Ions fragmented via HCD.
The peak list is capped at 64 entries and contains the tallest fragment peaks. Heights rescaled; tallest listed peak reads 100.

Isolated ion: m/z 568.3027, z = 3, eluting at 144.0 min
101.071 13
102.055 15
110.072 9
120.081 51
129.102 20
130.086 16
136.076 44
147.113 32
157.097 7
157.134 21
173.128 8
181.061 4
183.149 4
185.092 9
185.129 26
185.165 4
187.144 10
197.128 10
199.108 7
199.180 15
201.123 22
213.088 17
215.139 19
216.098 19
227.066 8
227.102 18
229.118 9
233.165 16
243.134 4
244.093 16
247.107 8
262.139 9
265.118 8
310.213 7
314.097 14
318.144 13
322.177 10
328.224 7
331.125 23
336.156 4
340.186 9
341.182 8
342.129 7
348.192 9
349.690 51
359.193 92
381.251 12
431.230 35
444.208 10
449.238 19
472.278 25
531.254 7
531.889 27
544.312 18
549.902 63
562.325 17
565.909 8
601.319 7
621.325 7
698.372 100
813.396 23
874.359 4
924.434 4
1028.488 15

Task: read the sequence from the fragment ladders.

The precursor ion at m/z 568.3027 carries charge 3+, so its neutral mass is 1701.886 Da.

Stepping through the y ions from the C-terminus, beginning from water plus a proton (19.018):
y1 147.113: +128.095 = K
y2 262.139: +115.026 = D
y3 359.193: +97.054 = P
y4 472.278: +113.085 = L/I
y5 601.319: +129.041 = E
y6 698.372: +97.053 = P
y7 813.396: +115.024 = D
y9 1028.488: +215.092 = possibly N + T, or Q + S
What remains between the final y ion and the whole peptide (MH+)? 674.41 = a stretch that the mass alone does not identify

b ladder, read from the N-terminal end, beginning with a proton (1.007):
b2 185.129: +184.122 = possibly A + L/I
b3 348.192: +163.063 = Y
b4 449.238: +101.046 = T
b5 562.325: +113.087 = L/I

b 562.325 plus y 1028.488 differs from the neutral mass plus two protons by 113.09 = L/I

These steps get as far as [gap 184.122]YTLL[gap 215.092]DPELPDK, leaving the gaps open. L stands for leucine or isoleucine, which have the same mass.

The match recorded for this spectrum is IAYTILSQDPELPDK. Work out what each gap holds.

IA accounts for the 184.122 gap (calc. 184.121).
SQ accounts for the 215.092 gap (calc. 215.091).
Total: 1701.883 Da calculated, 1701.886 Da from the precursor.

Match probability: 99%
Fragment annotation: {"y(1)": 147.113, "y(2)": 262.139, "y(3)": 359.193, "y(4)": 472.278, "y(5)": 601.319, "y(6)": 698.372, "y(6)²⁺": 349.690, "y(7)": 813.396, "y(9)": 1028.488, "b(2)": 185.129, "b(3)": 348.192, "b(4)": 449.238, "b(5)": 562.325, "y(1)-H2O": 129.102, "y(1)-NH3": 130.086, "y(3)-H2O": 341.182, "y(8)-NH3": 924.434, "b(4)-H2O": 431.230, "b(5)-H2O": 544.312, "a(2)": 157.134, "internal-LS-CO": 173.128, "internal-DP-CO": 185.092, "internal-TI-CO": 187.144, "internal-TI-H2O": 197.128, "internal-PE-CO": 199.108, "internal-LS": 201.123, "internal-DP": 213.088, "internal-TI": 215.139, "internal-SQ": 216.098, "internal-PE": 227.102, "internal-EL": 243.134, "internal-QD": 244.093, "internal-YT-H2O": 247.107, "internal-YT": 265.118, "internal-TIL-H2O": 310.213, "internal-AYT-H2O": 318.144, "internal-PEL-H2O": 322.177, "internal-TIL": 328.224, "internal-SQD": 331.125, "internal-AYT": 336.156, "internal-PEL": 340.186, "internal-DPE": 342.129, "internal-LSQD": 444.208, "imm(Q)": 101.071, "imm(E)": 102.055, "imm(Y)": 136.076}